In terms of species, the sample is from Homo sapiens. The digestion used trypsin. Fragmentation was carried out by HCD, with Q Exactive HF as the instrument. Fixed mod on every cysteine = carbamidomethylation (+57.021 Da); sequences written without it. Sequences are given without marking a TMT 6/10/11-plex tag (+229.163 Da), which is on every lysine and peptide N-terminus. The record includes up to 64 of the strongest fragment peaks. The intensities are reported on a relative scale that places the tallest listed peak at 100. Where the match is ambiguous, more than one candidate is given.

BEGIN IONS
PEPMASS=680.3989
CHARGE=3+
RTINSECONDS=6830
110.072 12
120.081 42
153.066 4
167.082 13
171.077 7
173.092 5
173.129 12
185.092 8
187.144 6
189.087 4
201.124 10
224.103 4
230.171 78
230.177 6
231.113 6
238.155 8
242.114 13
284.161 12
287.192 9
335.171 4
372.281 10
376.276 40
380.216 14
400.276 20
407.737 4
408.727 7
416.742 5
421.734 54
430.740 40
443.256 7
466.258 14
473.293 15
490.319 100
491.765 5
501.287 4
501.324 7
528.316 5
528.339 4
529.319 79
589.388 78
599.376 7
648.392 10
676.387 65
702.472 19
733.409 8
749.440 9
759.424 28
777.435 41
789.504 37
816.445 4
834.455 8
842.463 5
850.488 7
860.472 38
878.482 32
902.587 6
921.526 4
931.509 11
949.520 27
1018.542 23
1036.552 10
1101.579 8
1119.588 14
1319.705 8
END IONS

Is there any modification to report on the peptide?
None.

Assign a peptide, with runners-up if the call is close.
GIEFTTASTLSLVNK
Certainty: very strong

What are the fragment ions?
376.276 y1
490.319 y2
589.388 y3
702.472 y4
789.504 y5
902.587 y6
287.192 b1
400.276 b2
529.319 b3
676.387 b4
777.435 b5
878.482 b6
949.520 b7
1036.552 b8
473.293 y2-NH3
759.424 b5-H2O
860.472 b6-H2O
931.509 b7-H2O
1018.542 b8-H2O
1119.588 b9-H2O
1319.705 b11-H2O
372.281 a2
501.324 a3
648.392 a4
749.440 a5
850.488 a6
921.526 a7
171.077 internal ST-H2O
173.092 internal TA
173.129 internal LS-CO
189.087 internal ST
201.124 internal LS
120.081 imm(F)
230.171 tag ion

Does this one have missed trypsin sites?
It has none.

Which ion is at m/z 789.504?
Identity of m/z 789.504: y5 - the last 5 residues (SLVNK), charge 1+.